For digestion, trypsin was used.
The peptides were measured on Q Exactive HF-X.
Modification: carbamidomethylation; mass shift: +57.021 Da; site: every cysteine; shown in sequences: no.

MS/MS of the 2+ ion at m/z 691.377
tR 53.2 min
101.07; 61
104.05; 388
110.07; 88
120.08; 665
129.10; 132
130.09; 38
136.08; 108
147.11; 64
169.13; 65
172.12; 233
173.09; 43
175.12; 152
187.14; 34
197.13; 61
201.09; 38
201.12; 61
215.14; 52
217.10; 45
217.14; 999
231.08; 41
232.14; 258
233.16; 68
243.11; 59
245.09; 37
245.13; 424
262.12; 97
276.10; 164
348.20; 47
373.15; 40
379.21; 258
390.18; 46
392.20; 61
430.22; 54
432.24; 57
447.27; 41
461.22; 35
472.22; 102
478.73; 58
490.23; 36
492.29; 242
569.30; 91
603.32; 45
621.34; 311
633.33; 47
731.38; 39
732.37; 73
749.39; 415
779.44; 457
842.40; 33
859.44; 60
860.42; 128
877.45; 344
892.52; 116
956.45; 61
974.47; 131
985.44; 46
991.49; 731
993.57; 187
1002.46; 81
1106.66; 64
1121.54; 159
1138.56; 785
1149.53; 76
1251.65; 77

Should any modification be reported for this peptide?
Nope.

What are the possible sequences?
SGMLTLPLHVGEK
Match confidence: 99%
Not ruled out: none found

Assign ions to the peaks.
147.11: y1+
432.24: y4+
569.30: y5+
779.44: y7+
892.52: y8+
993.57: y9+
1106.66: y10+
276.10: b3+
490.23: b5+
129.10: y1-H2O+
130.09: y1-NH3+
472.22: b5-H2O+
104.05: imm. M
110.07: imm. H

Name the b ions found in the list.
b3 and b5.

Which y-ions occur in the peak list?
y1, y4, y5, y7, y8, y9 and y10.

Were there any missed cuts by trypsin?
No missed cleavages.

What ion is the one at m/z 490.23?
The m/z 490.23 peak is b5+, meaning the first 5 residues (SGMLT), charge 1+.